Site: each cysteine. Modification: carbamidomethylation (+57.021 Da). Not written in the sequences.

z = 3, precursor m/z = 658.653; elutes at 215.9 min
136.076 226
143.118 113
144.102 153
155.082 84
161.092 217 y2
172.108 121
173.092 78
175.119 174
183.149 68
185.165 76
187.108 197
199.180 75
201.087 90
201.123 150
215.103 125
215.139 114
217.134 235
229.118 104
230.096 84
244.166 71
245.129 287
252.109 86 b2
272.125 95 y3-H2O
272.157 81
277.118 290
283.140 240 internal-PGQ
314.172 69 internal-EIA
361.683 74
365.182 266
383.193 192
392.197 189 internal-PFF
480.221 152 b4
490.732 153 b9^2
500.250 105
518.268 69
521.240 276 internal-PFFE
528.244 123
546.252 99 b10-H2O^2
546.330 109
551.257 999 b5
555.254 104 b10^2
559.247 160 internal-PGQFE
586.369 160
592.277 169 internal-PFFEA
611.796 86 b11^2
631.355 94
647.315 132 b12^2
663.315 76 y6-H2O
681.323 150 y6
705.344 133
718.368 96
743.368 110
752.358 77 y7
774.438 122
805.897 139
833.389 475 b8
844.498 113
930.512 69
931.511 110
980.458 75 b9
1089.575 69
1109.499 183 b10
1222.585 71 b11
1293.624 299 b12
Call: HNEVAPGQFEIAPFFEAA
Match confidence: 0.99
PTMs: none; Elemental formula: C92H128N22O27; Calculated mass: 1972.9319 Da; Share of listed intensity explained: 47%; Cleavages seen: 9 of 17; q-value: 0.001; Peptide ends: one end was not made by the enzyme; Residues the ladder does not order: H1-N2, E3-V4, P6-Q8, P13-E16

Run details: The sample: organism: Synechococcus; treatment: cyanophage infection. Enzyme: trypsin. Instrument used: Q Exactive. Fragmentation used: HCD.